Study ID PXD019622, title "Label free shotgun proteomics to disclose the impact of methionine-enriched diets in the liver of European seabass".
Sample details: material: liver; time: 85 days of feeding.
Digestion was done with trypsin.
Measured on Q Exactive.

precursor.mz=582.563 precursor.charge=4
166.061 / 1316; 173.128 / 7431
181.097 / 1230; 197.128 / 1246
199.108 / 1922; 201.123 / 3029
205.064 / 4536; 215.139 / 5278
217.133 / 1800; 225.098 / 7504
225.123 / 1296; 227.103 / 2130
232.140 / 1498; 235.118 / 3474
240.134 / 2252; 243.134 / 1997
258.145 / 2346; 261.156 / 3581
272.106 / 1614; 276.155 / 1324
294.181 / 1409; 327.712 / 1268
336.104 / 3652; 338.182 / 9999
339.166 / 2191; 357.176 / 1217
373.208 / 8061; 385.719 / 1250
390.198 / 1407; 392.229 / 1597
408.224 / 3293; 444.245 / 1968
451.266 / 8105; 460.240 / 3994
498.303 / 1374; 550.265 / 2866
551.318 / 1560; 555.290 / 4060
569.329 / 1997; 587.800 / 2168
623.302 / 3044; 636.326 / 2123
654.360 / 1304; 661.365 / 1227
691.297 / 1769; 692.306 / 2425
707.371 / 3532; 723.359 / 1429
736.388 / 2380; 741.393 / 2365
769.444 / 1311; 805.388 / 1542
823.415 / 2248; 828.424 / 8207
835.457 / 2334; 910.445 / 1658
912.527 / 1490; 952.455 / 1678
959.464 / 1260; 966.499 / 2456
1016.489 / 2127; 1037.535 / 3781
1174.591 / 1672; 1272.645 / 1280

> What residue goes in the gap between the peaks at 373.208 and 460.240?
The peaks are 87.032 apart, matching serine (S) with residue mass 87.032.

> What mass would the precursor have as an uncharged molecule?
Neutral mass: 2326.223 Da; formula: (m/z − 1.00728) × 4.

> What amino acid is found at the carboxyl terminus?
K, that is, lysine.

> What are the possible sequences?
LEKPTISLSSPHAMVIYSPEK, probability 0.99

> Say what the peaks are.
y2 +EK at 276.155, y3 +P at 373.208, y4 +S at 460.240, y5 +Y at 623.302, y6 +I at 736.388, y7 +V at 835.457, y8 +M at 966.499, y9 +A at 1037.535, y10 +H at 1174.591, y10²⁺ at 587.800, y11²⁺ +P at 636.326, y13²⁺ +SS at 723.359, y15²⁺ +SL at 823.415, b2 +LE at 243.134, b5 +KPT at 569.329, b7 +IS at 769.444, y2-H2O at 258.145, b2-H2O at 225.123, b5-H2O at 551.318, a2 at 215.139
Likely also present: M(+15.99)GMSSVFFNK/2 at m/z 582.26, with b2 at 205.064, y2 at 261.156, b3 at 336.104, y3 at 408.224, y4 at 555.290, y5 at 654.360, y6 at 741.393, y7 at 828.424, y8 at 959.464, y9 at 1016.489